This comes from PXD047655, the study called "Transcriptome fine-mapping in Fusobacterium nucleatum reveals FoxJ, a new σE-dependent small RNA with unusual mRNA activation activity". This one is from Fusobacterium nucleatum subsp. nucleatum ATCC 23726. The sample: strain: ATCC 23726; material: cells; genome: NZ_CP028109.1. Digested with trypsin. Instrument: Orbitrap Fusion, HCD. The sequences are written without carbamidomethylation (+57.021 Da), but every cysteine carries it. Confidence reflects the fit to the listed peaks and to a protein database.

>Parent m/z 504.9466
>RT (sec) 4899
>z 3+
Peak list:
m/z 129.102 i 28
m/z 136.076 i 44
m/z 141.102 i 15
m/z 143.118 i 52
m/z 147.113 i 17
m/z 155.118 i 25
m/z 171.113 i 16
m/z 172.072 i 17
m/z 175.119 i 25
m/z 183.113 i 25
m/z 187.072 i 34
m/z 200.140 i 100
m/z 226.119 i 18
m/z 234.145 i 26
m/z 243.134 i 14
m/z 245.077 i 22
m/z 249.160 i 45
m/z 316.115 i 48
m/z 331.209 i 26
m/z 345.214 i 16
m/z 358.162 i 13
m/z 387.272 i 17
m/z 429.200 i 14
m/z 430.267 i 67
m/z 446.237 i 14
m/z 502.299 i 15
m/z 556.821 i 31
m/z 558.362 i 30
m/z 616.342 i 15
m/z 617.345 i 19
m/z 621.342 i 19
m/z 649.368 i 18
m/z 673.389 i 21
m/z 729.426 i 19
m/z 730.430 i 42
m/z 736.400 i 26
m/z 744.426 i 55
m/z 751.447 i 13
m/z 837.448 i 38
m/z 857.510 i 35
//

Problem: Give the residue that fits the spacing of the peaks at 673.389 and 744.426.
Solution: For a gap of 71.037, the match is alanine (A), with residue mass 71.037.

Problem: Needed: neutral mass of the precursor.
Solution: 1511.818 Da [(m/z − 1.00728) × 3].

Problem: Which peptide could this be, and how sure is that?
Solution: NIADELLADKPVSK
Certainty: almost certain

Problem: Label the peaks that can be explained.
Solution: 147.113: y(1), 234.145: y(2), 430.267: y(4), 558.362: y(5), 673.389: y(6), 744.426: y(7), 857.510: y(8), 129.102: y(1)-H2O, 200.140: a(2), 316.115: int. ADE, 358.162: int. DEL, 429.200: int. IADE

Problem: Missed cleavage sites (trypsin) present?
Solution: The peptide contains none.